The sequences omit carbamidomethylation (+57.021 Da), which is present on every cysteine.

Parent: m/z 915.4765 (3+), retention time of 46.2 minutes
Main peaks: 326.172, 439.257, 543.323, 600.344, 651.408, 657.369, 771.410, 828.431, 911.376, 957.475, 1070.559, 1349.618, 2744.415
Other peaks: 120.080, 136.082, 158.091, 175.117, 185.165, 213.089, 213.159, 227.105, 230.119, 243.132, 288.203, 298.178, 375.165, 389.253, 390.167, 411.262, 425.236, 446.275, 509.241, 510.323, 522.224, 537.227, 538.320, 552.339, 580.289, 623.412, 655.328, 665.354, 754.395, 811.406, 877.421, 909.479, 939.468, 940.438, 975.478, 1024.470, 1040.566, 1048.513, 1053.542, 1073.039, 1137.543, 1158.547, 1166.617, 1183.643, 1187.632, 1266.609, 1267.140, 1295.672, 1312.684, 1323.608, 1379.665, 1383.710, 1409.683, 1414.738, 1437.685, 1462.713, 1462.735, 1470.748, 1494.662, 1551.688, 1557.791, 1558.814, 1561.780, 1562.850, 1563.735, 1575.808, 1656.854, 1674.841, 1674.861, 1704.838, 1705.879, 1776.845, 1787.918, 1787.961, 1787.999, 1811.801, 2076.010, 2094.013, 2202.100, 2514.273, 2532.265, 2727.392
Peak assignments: 120.080 F immonium, 158.091 y1-NH3, 175.117 y1, 185.165 a2, 213.089 PD internal, 213.159 b2, 243.132 EI internal, 288.203 y2, 326.172 LPD internal, 389.253 y3, 390.167 PEY internal, 425.236 b4, 439.257 LPDL internal, 446.275 y4, 538.320 b5, 543.323 y5, 600.344 y6, 623.412 a6, 651.408 b6, 657.369 y7, 665.354 PDLLPE internal, 771.410 y8, 811.406 y9-NH3, 828.431 y9, 909.479 precursor-H2O³⁺, 939.468 y10-H2O, 940.438 y10-NH3, 957.475 y10, 1040.566 b9, 1053.542 y11-NH3, 1070.559 y11, 1166.617 y12-NH3, 1183.643 y12, 1187.632 b10, 1295.672 y13-NH3, 1312.684 y13, 1383.710 y14, 1414.738 b13-H2O, 1470.748 y15, 1557.791 y16, 1561.780 b14, 1656.854 b15-H2O, 1674.861 b15, 1704.838 y17, 1787.961 b16, 2076.010 y20-H2O, 2094.013 y20, 2202.100 b21, 2514.273 y24-H2O, 2532.265 y24, 2744.415 precursor
Assignment: VLPDLLPEYFSSAEILEGNGGPGTLR
How sure: almost certain
Calculated monoisotopic mass: 2743.4069 Da; Mass error: +0.3 ppm; Explained intensity: 74%; Cleavages seen: 21 of 25; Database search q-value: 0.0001; Precursor neutral mass: 2743.408 Da

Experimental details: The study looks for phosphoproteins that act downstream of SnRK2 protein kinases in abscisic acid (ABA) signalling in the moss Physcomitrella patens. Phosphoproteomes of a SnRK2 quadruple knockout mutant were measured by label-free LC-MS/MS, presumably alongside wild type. Sample conditions: organism: Physcomitrella patens. Digested with trypsin. The mass spectrometer used for acquisition was TripleTOF 5600.